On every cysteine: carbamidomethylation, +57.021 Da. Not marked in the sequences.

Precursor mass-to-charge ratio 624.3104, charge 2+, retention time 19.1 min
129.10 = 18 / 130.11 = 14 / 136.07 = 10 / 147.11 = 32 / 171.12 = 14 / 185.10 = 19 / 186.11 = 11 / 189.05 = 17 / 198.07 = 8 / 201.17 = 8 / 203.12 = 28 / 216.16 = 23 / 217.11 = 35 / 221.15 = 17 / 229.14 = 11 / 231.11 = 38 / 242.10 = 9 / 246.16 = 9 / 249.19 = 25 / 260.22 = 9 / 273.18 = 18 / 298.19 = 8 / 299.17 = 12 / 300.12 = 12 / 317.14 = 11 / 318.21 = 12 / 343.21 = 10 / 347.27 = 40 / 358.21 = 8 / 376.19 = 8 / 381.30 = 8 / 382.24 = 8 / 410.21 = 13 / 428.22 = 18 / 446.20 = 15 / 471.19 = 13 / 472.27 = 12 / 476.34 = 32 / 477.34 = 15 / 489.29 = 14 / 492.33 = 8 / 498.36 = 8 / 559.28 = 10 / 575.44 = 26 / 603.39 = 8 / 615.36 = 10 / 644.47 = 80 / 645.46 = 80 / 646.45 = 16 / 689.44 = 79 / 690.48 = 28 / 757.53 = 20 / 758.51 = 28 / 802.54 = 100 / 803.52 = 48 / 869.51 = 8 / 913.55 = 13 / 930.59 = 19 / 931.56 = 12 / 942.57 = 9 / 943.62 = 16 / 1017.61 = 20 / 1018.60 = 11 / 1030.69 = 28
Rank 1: DDSQLNVESLK (0.99)
PTMs: none | Molecular formula: C51H86N14O22 | Monoisotopic mass: 1246.6041 Da | Error: +1.7 ppm | Backbone bonds with an ion: 9 of 10 | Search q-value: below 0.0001 | Taxon: Nitrosopumilus maritimus | Precursor neutral mass: 1246.606 Da | Stretches of unproven order: none
Peak labels: y1-H2O at 129.10; y1 at 147.11; a2 at 203.12; b2 at 231.11; y2 at 260.22; b3 at 318.21; y3 at 347.27; b4-H2O at 428.22; b4 at 446.20; y4 at 476.34; b5 at 559.28; y5 at 575.44; prec-H2O²⁺ at 615.36; y6 at 689.44; y6 isotope at 690.48; y7 at 802.54; y7 isotope at 803.52; y8-NH3 at 913.55; y8 at 930.59; y8 isotope at 931.56; y9 at 1017.61; y9 isotope at 1018.60

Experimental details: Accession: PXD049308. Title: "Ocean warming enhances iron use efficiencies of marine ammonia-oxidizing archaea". This sample is of Nitrosopumilus maritimus SCM1 origin. Experimental condition: strain: SCM1; material: whole cells; medium: trace metal clean medium with 1 mM ammonia. Cleaved with trypsin. Acquisition was done on Orbitrap Fusion. Fragment m/z values are accurate only to about 0.5.